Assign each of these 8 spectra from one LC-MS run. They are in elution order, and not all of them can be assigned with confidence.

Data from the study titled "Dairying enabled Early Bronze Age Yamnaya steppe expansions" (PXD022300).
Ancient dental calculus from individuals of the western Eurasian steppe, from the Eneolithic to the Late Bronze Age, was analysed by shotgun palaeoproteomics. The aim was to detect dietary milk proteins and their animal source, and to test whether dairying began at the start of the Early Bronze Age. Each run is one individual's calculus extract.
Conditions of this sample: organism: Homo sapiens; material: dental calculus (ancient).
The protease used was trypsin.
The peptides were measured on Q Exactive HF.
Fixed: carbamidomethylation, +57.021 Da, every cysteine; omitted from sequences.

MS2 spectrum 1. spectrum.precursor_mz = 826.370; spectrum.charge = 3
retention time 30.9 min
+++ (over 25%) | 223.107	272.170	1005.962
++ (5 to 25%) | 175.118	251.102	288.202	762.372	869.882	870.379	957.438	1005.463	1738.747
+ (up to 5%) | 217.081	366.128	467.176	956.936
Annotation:
y1 +R 175.118
y2 +P 272.170
y17²⁺ 956.936
y18²⁺ +P 1005.463
b2 +SY 251.102
b3 +D 366.128
b4 +T 467.176
a2 223.107
internal DT 217.081
y17²⁺+i 957.438
y18²⁺+i 1005.962
Rank 1: SYDTPPPAIEEDSTYSQAHDPR as its M+1 isotope, probability 90%
PTMs: none; Formula: C106H154N28O41; Monoisotopic mass: 2475.0826 Da; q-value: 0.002

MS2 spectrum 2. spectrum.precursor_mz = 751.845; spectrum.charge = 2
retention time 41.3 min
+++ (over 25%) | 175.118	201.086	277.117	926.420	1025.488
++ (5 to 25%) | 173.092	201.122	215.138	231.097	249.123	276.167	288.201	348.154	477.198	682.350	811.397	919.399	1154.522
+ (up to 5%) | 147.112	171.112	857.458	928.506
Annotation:
y1 +R 175.118
y2 +T 276.167
y6 682.350
y7 +E 811.397
y8 +D 926.420
y9 +V 1025.488
y10 +E 1154.522
b2 +AE 201.086
b3 +F 348.154
b4 +E 477.198
a2 173.092
internal ET 231.097
internal TF 249.123
internal EF 277.117
Rank 1: AEFEVDETGTFTR as its M+1 isotope, probability 99%
PTMs: none; Formula: C65H96N16O25; Monoisotopic mass: 1500.6733 Da; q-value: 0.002

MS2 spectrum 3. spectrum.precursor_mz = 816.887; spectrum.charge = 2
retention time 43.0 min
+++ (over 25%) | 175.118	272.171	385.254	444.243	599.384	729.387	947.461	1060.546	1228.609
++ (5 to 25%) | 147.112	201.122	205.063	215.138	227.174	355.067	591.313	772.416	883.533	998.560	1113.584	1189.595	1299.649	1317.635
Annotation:
y1 +R 175.118
y2 +P 272.171
y3 +L 385.254
y5 +TI 599.384
y8 +GNL 883.533
y9 +D 998.560
y10 +D 1113.584
y11 +D 1228.609
y12 +A 1299.649
b2 +GM[Oxidation] 205.063
internal LT 215.138
internal IL 227.174
Rank 1: GM[Oxidation]QADDDGNLTILPR as its M+1 isotope, probability 98%
PTMs: oxidation on M2; Formula: C66H110N20O26S; Monoisotopic mass: 1630.7621 Da; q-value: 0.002

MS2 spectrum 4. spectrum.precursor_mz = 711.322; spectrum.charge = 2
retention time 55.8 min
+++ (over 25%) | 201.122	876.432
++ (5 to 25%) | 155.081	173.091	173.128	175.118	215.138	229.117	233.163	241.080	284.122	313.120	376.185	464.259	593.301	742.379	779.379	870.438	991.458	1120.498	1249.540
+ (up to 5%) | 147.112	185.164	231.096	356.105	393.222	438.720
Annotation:
y1 +R 175.118
y3 +FA 393.222
y4 +A 464.259
y5 +Q[Deamidated] 593.301
y6 +W 779.379
y7 +P 876.432
y7²⁺ 438.720
y8 +D 991.458
y9 +E 1120.498
y10 +Q[Deamidated] 1249.540
b2 +AT 173.091
b2-H2O 155.081
b3-H2O 284.122
internal TQ[Deamidated] 231.096
Rank 1: ATQ[Deamidated]EDPWQ[Deamidated]AFAR, probability 99%
PTMs: deamidation on Q3 and deamidation on Q8; Formula: C63H88N16O22; Monoisotopic mass: 1420.6259 Da; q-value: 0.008

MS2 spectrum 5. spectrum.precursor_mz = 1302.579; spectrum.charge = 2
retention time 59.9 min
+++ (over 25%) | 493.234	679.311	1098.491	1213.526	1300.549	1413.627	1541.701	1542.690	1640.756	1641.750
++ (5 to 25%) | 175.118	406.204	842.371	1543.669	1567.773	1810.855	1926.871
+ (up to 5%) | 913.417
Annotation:
y1 +R 175.118
y4 +GSS 406.204
y5 +S 493.234
y6 +W 679.311
y7 +Y 842.371
y8 +A 913.417
y11 +GGA 1098.491
y12 +N[Deamidated] 1213.526
y13 +S 1300.549
y14 +I 1413.627
y15 +Q[Deamidated] 1542.690
y16 +V 1641.750
y19 +DGI 1926.871
Rank 1: GFADAESDGIVQ[Deamidated]ISN[Deamidated]GGAAYWSGSSR, probability 50%; or GFADAESDGIVQISN[Deamidated]GGAAYWSGSSR as its M+1 isotope, probability 25%
The 1 Da shift has two readings: isotope or deamidation.

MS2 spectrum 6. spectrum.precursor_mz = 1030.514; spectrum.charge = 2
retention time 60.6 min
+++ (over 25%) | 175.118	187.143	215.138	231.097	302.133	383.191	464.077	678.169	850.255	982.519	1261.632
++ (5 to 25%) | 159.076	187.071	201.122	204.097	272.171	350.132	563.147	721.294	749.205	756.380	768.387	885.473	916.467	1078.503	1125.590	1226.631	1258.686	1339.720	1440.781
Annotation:
y2 +AN 204.097
y7 721.294
y10 +PFL 1078.503
b2 +TL 215.138
b10 982.519
b12 +PF 1226.631
b13 +L 1339.720
b14 +T 1440.781
y2-NH3 187.071
b4-H2O 383.191
a2 187.143
internal ATE 302.133
Rank 1: TLDAGADKPLPFLTDATEAN, probability 90%
PTMs: none; Formula: C90H142N22O33; Monoisotopic mass: 2059.0110 Da

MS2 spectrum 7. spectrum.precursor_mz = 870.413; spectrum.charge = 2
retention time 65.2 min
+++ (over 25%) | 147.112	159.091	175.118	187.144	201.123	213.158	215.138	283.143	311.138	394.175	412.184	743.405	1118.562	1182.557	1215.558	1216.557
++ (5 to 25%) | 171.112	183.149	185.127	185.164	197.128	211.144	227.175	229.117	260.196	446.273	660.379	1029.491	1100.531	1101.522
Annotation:
y1 +K 147.112
y2 +L 260.196
y3 +W 446.273
y6 +PAE 743.405
y9 +N[Deamidated]GN 1029.491
y10 +A 1100.531
y11 +D 1215.558
b2 +FY 311.138
b3 +T 412.184
b3-H2O 394.175
a2 283.143
internal TL-CO 187.144
internal TL-H2O 197.128
internal LD-CO 201.123
internal TL 215.138
internal LD 229.117
immonium W 159.091
Rank 1: FYTLDAN[Deamidated]GNPAEWLK, probability 70%; or FYTLDANGN[Deamidated]PAEWLK, probability 25%
Localization is not certain.

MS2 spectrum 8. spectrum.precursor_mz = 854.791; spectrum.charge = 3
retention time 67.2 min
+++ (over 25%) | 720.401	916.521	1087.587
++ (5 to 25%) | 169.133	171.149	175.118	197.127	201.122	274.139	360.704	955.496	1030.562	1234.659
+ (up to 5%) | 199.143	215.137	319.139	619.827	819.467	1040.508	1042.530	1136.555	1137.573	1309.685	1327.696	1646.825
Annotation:
y1 +R 175.118
y6 720.401
y6²⁺ 360.704
y7 +V 819.467
y8 +P 916.521
y9 +N 1030.562
y10 +G 1087.587
y11 +F 1234.659
b2 +VV 199.143
b10 955.496
b11 +S 1042.530
b14 +LTA 1327.696
b23²⁺ 1137.573
b13-H2O²⁺ 619.827
b14-H2O 1309.685
a2 171.149
internal PV-CO 169.133
internal PV 197.127
internal LS 201.122
internal LT 215.137
internal FGN 319.139
Rank 1: VVGGYLSHAASLTAFGNPVPTSFLR as its M+1 isotope, probability 90%
PTMs: none; Formula: C118H181N31O33; Monoisotopic mass: 2560.3438 Da; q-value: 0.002